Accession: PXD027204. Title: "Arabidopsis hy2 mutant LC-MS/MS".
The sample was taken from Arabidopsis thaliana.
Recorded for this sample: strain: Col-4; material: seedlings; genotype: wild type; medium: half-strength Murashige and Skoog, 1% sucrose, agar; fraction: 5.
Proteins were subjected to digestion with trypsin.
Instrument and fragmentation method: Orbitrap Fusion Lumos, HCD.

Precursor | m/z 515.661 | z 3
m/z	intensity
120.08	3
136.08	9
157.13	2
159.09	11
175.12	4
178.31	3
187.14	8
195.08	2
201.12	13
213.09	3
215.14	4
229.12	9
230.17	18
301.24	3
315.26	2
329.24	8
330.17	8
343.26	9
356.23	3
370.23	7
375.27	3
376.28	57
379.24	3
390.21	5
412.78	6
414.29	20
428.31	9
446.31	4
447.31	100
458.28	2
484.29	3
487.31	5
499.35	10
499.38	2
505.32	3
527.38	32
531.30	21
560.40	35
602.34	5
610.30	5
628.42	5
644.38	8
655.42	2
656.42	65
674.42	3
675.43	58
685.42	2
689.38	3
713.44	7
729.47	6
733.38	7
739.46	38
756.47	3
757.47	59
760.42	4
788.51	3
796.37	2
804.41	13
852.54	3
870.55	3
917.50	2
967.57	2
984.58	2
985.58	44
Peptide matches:
* [TMT6plex]-LALETIDLAK[TMT6plex] (prob. 99%)
Modified residues: a TMT 6/10/11-plex tag on the N-terminus and a TMT 6/10/11-plex tag on K10
Theoretical neutral mass: 1543.9591 Da
Matched intensity: 75%
Bonds covered: 9 of 9
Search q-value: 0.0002
Neutral mass: 1543.961 Da
Residues whose order the peaks leave open: none
Labelled peaks: 376.28: y1 +K[TMT6plex] | 447.31: y2 +A | 560.40: y3 +L | 675.43: y4 +D | 788.51: y5 +I | 343.26: b1 +[TMT6plex]-L | 414.29: b2 +A | 527.38: b3 +L | 656.42: b4 +E | 757.47: b5 +T | 870.55: b6 +I | 985.58: b7 +D | 739.46: b5-H2O | 852.54: b6-H2O | 967.57: b7-H2O | 315.26: a1 | 499.38: a3 | 628.42: a4 | 729.47: a5 | 187.14: int(TI-CO) | 201.12: int(ID-CO) | 215.14: int(TI) | 229.12: int(ID) | 330.17: int(TID) | 230.17: intact tag